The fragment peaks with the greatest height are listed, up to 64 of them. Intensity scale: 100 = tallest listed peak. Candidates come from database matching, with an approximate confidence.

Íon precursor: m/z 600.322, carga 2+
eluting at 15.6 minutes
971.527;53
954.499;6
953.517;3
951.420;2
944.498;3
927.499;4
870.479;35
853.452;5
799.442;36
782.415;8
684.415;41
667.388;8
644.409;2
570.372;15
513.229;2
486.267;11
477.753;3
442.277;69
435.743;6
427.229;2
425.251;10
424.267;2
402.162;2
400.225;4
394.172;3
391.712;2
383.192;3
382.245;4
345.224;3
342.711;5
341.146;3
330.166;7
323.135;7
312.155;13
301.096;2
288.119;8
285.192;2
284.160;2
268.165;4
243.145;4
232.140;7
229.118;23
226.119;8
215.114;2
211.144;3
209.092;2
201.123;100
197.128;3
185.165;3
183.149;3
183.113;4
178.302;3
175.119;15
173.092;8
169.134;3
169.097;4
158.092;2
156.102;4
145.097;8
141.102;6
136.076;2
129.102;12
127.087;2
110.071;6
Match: DITADNKPLGR 99%
Modifications: none; Theoretical neutral mass: 1198.6306 Da; Matched intensity: 85%; Bonds covered: 9 of 10; From protein: Peptidyl-prolyl cis-trans isomerase (J7K1F3); Location: 9-19; Protein's organism: Scylla paramamosain
Assignments:
971.527;53 [y9]
954.499;6 [y9-NH3]
953.517;3 [y9-H2O]
951.420;2 [none]
944.498;3 [none]
927.499;4 [none]
870.479;35 [y8]
853.452;5 [y8-NH3]
799.442;36 [y7]
782.415;8 [y7-NH3]
684.415;41 [y6]
667.388;8 [y6-NH3]
644.409;2 [none]
570.372;15 [y5]
513.229;2 [none]
486.267;11 [y9^2]
477.753;3 [y9-NH3^2]
442.277;69 [y4]
435.743;6 [y8^2]
427.229;2 [y8-NH3^2]
425.251;10 [y4-NH3]
424.267;2 [y4-H2O]
402.162;2 [TADN internal]
400.225;4 [y7^2]
394.172;3 [none]
391.712;2 [y7-NH3^2]
383.192;3 [b4-H2O]
382.245;4 [none]
345.224;3 [y3]
342.711;5 [y6^2]
341.146;3 [none]
330.166;7 [b3]
323.135;7 [none]
312.155;13 [b3-H2O]
301.096;2 [none]
288.119;8 [TAD internal]
285.192;2 [none]
284.160;2 [none]
268.165;4 [PLG internal]
243.145;4 [NK internal]
232.140;7 [y2]
229.118;23 [b2]
226.119;8 [none]
215.114;2 [y2-NH3]
211.144;3 [PL internal]
209.092;2 [none]
201.123;100 [a2]
197.128;3 [none]
185.165;3 [none]
183.149;3 [PL-CO internal]
183.113;4 [none]
178.302;3 [none]
175.119;15 [y1]
173.092;8 [TA internal]
169.134;3 [none]
169.097;4 [none]
158.092;2 [y1-NH3]
156.102;4 [none]
145.097;8 [TA-CO internal]
141.102;6 [none]
136.076;2 [none]
129.102;12 [none]
127.087;2 [none]
110.071;6 [none]

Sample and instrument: The sample originates from Scylla paramamosain. The proteins were cleaved with trypsin. Instrument = Orbitrap Fusion Lumos; fragmentation = HCD.